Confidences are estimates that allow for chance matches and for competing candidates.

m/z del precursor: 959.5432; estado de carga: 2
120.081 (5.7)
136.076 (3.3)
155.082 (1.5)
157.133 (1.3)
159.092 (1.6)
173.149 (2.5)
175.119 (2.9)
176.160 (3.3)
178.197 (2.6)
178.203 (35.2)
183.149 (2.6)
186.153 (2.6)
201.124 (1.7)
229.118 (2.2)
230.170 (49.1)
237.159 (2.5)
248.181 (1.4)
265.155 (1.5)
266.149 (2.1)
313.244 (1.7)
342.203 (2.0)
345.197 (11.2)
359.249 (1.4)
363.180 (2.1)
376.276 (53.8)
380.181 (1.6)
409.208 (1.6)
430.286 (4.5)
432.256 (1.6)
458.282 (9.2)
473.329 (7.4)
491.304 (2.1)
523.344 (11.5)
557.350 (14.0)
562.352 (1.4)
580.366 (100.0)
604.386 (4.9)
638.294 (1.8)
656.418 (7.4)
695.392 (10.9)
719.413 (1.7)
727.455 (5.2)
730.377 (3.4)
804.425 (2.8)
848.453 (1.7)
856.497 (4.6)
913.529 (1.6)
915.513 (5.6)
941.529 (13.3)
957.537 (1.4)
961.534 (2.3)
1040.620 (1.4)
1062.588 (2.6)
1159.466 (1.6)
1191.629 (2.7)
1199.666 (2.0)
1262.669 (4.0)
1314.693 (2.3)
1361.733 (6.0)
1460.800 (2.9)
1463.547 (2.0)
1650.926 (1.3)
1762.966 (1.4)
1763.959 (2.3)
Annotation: intact tag = 230.170 | b1+ = 345.197 | y1-NH3+ = 359.249 | y1+ = 376.276 | a2+ = 430.286 | b2+ = 458.282 | y2+ = 491.304 | b3+ = 557.350 | y3+ = 604.386 | b4+ = 656.418 | y4+ = 719.413 | b5+ = 727.455 | y5+ = 848.453 | b6+ = 856.497 | b7+ = 957.537 | y6+ = 961.534 | y7+ = 1062.588 | y8+ = 1191.629 | b9+ = 1199.666 | y9+ = 1262.669 | b10+ = 1314.693 | y10+ = 1361.733 | y11+ = 1460.800
Shortlist:
  [+229.1629]-DIVVAETLEDLDK[+229.1629] (confident, 99%)
Modifications: a TMT 6/10/11-plex tag on the N-terminus and a TMT 6/10/11-plex tag on K13
Molecular formula: C79[13C]8H146N16[15N]2O29
Precursor error: +0.3 ppm
Protein match: Reticulocalbin-3 (Rcn3, Q8BH97)
Residues: 202-214
Taxon: Mus musculus
Order not shown by the fragments: none

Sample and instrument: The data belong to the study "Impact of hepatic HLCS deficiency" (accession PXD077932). Material from Mus musculus was analysed. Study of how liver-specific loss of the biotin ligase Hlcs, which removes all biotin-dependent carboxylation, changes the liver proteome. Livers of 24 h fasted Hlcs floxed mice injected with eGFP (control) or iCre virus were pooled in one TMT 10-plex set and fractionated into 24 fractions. Proteins were digested with trypsin. Instrument = Orbitrap Fusion Lumos; fragmentation = HCD.